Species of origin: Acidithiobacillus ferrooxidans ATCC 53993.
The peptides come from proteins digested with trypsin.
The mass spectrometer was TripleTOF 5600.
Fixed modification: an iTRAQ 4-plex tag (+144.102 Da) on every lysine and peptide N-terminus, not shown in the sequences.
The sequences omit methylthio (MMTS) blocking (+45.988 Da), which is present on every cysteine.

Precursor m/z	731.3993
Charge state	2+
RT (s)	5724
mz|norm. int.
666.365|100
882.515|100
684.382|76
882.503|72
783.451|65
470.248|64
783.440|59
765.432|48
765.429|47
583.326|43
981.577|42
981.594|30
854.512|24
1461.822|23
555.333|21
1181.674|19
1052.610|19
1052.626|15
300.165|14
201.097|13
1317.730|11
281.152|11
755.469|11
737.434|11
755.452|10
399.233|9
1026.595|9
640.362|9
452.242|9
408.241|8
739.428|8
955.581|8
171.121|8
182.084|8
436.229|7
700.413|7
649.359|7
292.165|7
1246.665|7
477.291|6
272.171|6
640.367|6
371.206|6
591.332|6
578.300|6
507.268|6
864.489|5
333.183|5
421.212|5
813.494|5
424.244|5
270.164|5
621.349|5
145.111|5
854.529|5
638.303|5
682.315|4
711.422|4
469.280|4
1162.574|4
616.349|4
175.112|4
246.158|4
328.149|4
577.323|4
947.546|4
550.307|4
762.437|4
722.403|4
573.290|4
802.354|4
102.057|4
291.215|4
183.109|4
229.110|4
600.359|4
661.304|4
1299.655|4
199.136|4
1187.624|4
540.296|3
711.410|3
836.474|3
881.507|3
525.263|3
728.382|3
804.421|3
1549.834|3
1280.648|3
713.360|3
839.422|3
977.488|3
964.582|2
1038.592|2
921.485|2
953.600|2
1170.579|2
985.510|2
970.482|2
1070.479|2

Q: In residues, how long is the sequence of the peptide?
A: Length: 12 residues.

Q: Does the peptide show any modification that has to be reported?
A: No.

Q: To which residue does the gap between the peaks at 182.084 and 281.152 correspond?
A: It works out to 99.068, which fits valine (V) (residue mass 99.068).

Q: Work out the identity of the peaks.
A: 182.084 is y1 +Y; 281.152 is y2 +V; 246.158 is b1 +T; 333.183 is b2 +S; 470.248 is b3 +H; 583.326 is b4 +I; 684.382 is b5 +T; 783.451 is b6 +V; 882.515 is b7 +V; 981.577 is b8 +V; 1052.626 is b9 +A; 1181.674 is b10 +E; 591.332 is b10++; 452.242 is b3-H2O; 666.365 is b5-H2O; 765.432 is b6-H2O; 755.452 is a6; 854.529 is a7; 722.403 is precursor-H2O++; 145.111 is tag ion

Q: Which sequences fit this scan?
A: TSHITVVVAEVY (0.99)